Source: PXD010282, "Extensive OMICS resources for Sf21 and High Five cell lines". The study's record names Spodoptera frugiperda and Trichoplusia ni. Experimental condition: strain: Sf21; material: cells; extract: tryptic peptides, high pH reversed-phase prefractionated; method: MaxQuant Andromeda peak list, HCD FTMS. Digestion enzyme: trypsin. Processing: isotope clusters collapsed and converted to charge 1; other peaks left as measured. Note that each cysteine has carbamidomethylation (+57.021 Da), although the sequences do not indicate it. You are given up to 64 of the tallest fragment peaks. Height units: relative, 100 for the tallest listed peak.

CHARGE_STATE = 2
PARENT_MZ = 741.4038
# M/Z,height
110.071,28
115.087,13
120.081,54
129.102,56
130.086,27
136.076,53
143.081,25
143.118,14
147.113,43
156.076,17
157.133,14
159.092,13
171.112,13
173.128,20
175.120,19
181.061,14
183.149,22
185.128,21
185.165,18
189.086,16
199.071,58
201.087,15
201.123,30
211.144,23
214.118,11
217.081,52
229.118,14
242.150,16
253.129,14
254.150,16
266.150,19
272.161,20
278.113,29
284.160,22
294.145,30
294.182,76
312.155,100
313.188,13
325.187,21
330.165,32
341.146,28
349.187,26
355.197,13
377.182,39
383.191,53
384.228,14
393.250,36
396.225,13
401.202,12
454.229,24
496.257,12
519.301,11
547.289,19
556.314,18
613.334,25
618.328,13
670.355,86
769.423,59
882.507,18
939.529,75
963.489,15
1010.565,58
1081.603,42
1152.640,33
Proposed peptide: ESIAAAGLVGGYVFK (0.99)
Modifications: none
Calculated mass: 1480.7926 Da
Mass error: +0.3 ppm
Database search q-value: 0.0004
Source protein: D-2-hydroxyglutarate dehydrogenase, mitochondrial (LOC118281643, A0A2H1V529)
Precursor neutral mass: 1480.793 Da
Stretches of unproven order: E1-S2
Peaks accounted for: 115.087 -> int AA-CO; 120.081 -> Imm-F; 129.102 -> y_1-H2O; 130.086 -> y_1-NH3; 136.076 -> Imm-Y; 143.081 -> int AA; 143.118 -> int GL-CO; 147.113 -> y_1; 157.133 -> int IA-CO; 171.112 -> int GL; 173.128 -> int SI-CO; 185.128 -> int IA; 189.086 -> a_2; 199.071 -> b_2-H2O; 201.123 -> int SI; 214.118 -> int AAA; 217.081 -> b_2; 242.150 -> int AGL; 254.150 -> int SIA-H2O; 272.161 -> int SIA; 278.113 -> int GGY; 294.182 -> y_2; 312.155 -> b_3-H2O; 313.188 -> int AAGL; 330.165 -> b_3; 377.182 -> int VGGY; 383.191 -> b_4-H2O; 393.250 -> y_3; 401.202 -> b_4; 454.229 -> b_5-H2O; 556.314 -> y_4; 613.334 -> y_5; 670.355 -> y_6; 769.423 -> y_7; 882.507 -> y_8; 939.529 -> y_9; 1010.565 -> y_10; 1081.603 -> y_11; 1152.640 -> y_12